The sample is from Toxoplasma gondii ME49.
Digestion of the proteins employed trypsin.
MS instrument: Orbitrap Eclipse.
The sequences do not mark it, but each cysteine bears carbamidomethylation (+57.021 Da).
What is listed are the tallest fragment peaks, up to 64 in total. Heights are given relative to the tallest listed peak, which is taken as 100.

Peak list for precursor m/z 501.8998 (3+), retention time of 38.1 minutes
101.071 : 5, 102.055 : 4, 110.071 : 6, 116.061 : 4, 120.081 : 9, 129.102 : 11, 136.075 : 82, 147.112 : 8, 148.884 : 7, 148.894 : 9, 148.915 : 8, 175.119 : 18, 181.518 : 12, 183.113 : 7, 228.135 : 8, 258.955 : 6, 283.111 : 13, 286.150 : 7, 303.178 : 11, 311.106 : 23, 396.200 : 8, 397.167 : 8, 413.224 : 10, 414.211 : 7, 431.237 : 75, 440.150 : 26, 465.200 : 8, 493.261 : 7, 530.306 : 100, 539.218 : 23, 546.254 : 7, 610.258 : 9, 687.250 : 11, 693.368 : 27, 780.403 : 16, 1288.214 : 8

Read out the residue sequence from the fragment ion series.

The precursor m/z of 501.8998 at charge 3+ translates to a neutral mass of 1502.678 Da.

y ladder (C-terminus first), start = water + proton (19.018):
y1 175.119: +156.101 = R
y2 303.178: +128.059 = Q
y3 431.237: +128.059 = Q
y4 530.306: +99.069 = V
y5 693.368: +163.062 = Y
y6 780.403: +87.035 = S
MH+ minus the last y ion: 723.28 = a gap, not read here

b ladder as read from the N-terminus, with a proton (1.007) as the base:
b2 311.106: +310.099 = possibly M(+15.99) + Y
b3 440.150: +129.044 = E
b4 539.218: +99.068 = V
b5 610.258: +71.040 = A

b 610.258 plus y 780.403 differs from the neutral mass plus two protons by 114.03 = N

Partial sequence: <gap 310.099>EVANSYVQQR.

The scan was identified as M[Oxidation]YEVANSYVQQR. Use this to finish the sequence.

M[Oxidation]Y accounts for the 310.099 gap (calc. 310.099).
Peptide mass: 1502.682 Da (calculated).

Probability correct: 0.99
Assigned peaks: 101.071 immonium Q, 102.055 immonium E, 136.075 immonium Y, 175.119 y(1)+, 228.135 VQ internal, 283.111 a(2)+, 286.150 y(2)-NH3+, 303.178 y(2)+, 311.106 b(2)+, 413.224 y(3)-H2O+, 414.211 y(3)-NH3+, 431.237 y(3)+, 440.150 b(3)+, 530.306 y(4)+, 539.218 b(4)+, 546.254 b(5)-CH4SO+, 610.258 b(5)+, 693.368 y(5)+, 780.403 y(6)+